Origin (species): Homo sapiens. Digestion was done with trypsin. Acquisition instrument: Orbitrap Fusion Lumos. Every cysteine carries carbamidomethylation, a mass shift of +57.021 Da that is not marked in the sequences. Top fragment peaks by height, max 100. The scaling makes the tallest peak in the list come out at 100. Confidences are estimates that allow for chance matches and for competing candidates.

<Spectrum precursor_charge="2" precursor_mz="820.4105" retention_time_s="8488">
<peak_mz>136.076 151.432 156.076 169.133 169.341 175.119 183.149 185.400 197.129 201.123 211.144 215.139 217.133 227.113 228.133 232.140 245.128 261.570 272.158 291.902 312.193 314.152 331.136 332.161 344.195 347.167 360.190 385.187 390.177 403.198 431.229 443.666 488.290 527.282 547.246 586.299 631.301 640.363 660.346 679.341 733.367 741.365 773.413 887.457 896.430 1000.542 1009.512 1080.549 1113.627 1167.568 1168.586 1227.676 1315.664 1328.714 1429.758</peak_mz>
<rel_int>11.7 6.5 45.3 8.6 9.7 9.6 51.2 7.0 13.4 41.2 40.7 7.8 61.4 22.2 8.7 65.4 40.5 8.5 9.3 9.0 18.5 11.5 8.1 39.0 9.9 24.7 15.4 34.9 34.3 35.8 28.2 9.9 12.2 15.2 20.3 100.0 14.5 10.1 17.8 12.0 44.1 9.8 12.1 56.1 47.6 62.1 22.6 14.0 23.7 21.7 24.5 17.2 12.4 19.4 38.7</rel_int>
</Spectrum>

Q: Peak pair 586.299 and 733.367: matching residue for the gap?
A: For a gap of 147.068, the match is phenylalanine (F), with residue mass 147.068.

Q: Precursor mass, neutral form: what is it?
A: 1638.806 Da, which is the difference m/z − 1.00728 multiplied by 2.

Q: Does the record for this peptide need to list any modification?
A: Negative.

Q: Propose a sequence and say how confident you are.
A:
1. DIPFSAIYFPVYAH, probability 99%

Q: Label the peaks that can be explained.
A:
156.076,y1+
227.113,y2+
390.177,y3+
586.299,y5+
733.367,y6+
896.430,y7+
1009.512,y8+
1080.549,y9+
631.301,b6+
201.123,a2+
272.158,internal SAI
314.152,internal PFS-H2O
332.161,internal PFS
344.195,internal FPV
360.190,internal PVY
403.198,internal PFSA
431.229,internal PVYA
679.341,internal PFSAIY
136.076,immonium Y

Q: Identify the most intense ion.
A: The peak at m/z 586.299 is y5+: the last 5 residues (PVYAH), charge 1+.

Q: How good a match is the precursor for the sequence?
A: The calculated m/z is 820.4114, so the error is -1.1 ppm.

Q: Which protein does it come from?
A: Electrogenic aspartate/glutamate antiporter SLC25A12, mitochondrial (SLC25A12, O75746), residues 491 to 504.

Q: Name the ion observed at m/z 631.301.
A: Ion b6+ is the peak at m/z 631.301: the first 6 residues (DIPFSA), charge 1+.